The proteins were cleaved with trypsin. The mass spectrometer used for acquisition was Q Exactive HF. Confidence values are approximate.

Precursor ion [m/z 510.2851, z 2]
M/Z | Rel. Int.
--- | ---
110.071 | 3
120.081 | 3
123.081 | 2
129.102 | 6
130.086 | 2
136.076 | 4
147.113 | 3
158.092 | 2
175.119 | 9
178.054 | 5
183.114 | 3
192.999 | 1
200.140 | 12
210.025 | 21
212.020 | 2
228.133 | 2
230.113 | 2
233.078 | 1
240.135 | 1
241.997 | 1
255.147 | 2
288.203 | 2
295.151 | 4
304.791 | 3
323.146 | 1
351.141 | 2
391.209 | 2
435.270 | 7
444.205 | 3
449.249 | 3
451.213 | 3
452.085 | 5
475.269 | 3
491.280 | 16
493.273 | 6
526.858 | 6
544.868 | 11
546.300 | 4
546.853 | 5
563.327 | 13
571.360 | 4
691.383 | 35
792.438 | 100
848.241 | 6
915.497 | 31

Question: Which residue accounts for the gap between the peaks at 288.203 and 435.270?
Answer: The two peaks differ by 147.067; this matches phenylalanine (F), residue mass 147.068.

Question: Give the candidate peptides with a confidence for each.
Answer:
1. NLTQQFIR 99%

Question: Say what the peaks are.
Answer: immonium F = 120.081, y1-NH3 = 158.092, y1 = 175.119, a2 = 200.140, b2 = 228.133, int. TQ = 230.113, y2 = 288.203, y3 = 435.270, y4-NH3 = 546.300, y4 = 563.327, y5 = 691.383, y6 = 792.438

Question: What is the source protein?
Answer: Uncharacterized protein (CHLRE_12g507450v5, A8IK60), residues 9 to 16.

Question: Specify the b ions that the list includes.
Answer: b2.

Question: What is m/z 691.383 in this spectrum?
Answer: Assignment for m/z 691.383: y5, i.e. the last 5 residues (QQFIR), charge 1+.

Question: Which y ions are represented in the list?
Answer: y1, y2, y3, y4, y5 and y6.